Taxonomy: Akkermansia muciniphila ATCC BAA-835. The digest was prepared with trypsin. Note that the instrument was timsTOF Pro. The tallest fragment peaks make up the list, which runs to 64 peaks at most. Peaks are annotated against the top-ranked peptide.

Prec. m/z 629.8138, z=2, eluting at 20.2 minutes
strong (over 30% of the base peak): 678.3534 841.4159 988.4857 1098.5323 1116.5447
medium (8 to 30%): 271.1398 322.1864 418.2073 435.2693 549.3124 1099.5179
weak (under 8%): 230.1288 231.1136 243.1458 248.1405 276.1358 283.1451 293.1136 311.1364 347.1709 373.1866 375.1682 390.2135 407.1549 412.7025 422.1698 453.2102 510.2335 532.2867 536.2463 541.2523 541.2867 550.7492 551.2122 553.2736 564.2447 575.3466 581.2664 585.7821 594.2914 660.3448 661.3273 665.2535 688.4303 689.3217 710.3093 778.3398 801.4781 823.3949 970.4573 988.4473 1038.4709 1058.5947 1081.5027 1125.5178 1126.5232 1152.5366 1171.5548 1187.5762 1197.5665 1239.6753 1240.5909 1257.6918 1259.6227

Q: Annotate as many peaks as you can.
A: y2 +FR at 322.1864; y3 +L at 435.2693; y4 +N at 549.3124; y5 +E at 678.3534; y6 +Y at 841.4159; y7 +F at 988.4857; y8 +Q at 1116.5447; y9 +A at 1187.5762; y9^2 at 594.2914; b3 +AAQ at 271.1398; b4 +F at 418.2073; b5 +Y at 581.2664; b6 +E at 710.3093; y4-NH3 at 532.2867; y5-H2O at 660.3448; y5-NH3 at 661.3273; y6-H2O at 823.3949; y6-NH3^2 at 412.7025; y8-H2O at 1098.5323; y8-NH3 at 1099.5179; y9-NH3^2 at 585.7821; b5-NH3 at 564.2447; a3 at 243.1458; a4 at 390.2135; a5 at 553.2736; int(FY-CO) at 283.1451; int(YE) at 293.1136; int(FY) at 311.1364; int(AQF) at 347.1709; int(YEN) at 407.1549; int(AQFY) at 510.2335

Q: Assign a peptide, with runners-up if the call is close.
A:
1. AAQFYENLFR | 99%

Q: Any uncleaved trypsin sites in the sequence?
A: There are none.

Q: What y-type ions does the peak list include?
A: y2, y3, y4, y5, y6, y7, y8 and y9.

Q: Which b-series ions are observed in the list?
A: b3, b4, b5 and b6.